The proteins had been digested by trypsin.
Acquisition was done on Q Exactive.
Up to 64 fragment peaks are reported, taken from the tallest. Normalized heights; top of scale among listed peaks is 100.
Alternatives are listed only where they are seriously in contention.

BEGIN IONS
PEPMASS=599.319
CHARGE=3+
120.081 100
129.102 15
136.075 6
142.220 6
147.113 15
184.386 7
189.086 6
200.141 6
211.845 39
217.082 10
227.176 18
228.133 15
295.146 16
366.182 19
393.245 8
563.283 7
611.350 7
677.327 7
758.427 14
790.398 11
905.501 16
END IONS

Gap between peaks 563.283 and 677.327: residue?
The residue mass of asparagine (N) is 114.043, which matches the gap of 114.044.

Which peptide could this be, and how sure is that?
KTEGFNLTFFAFFVK [99%]

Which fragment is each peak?
y1 147.113, y3 393.245, y5 611.350, y6 758.427, y7 905.501, b5 563.283, b6 677.327, b7 790.398, y1-H2O 129.102, internal-NL-CO 200.141, internal-NL 228.133, internal-FF 295.146, internal-FFA 366.182, F immonium 120.081